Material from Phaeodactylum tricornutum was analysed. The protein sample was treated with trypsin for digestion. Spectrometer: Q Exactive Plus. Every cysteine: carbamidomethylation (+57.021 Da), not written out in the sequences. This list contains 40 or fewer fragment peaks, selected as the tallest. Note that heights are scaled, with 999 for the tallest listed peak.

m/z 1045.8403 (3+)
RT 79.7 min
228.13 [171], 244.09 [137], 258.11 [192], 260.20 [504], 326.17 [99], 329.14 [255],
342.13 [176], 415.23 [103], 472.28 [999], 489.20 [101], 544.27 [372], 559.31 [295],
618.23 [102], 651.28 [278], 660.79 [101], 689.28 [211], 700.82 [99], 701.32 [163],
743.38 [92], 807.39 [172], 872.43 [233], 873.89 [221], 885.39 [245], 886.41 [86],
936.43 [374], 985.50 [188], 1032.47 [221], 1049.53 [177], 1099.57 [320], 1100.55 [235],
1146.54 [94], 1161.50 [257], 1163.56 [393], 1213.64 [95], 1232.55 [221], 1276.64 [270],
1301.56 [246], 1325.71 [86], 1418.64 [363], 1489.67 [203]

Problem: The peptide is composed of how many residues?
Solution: It contains 29 residues.

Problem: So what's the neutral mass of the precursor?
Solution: The value is 3134.499 Da, the product of (m/z − 1.00728) and 3.

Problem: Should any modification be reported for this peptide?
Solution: Yes. Modification(s): oxidation on M23.

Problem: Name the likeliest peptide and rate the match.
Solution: KSAGAEPDEFEASVAQELLNLEM(+15.99)TSPDLK [high, 99%]

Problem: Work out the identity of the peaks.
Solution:
228.13 → internal LN
258.11 → internal QE
260.20 → y2
326.17 → internal PDL
329.14 → internal AQE
342.13 → internal EPD
415.23 → b5
472.28 → y4
489.20 → internal PDEF
544.27 → b6
559.31 → y5
651.28 → b13-H2O 2+
689.28 → internal PDEFEA
700.82 → b14-H2O 2+
701.32 → b14-NH3 2+
807.39 → y7
872.43 → y8-CH4SO
873.89 → b17 2+
885.39 → b9
936.43 → y8
1032.47 → b10
1049.53 → y9
1099.57 → y10-CH4SO
1100.55 → b21 2+
1146.54 → y10-NH3
1161.50 → b11
1163.56 → y10
1232.55 → b12
1276.64 → y11
1301.56 → b13-H2O
1418.64 → b14
1489.67 → b15

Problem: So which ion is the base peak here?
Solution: Ion y4 is the peak at m/z 472.28: the last 4 residues (PDLK), charge 1+.

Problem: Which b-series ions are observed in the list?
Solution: b5, b6, b9, b10, b11, b12, b14, b15, b17 and b21.

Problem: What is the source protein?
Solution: 40S ribosomal protein S7 (PHATRDRAFT_31073, B7GDN5), residues 8 to 36.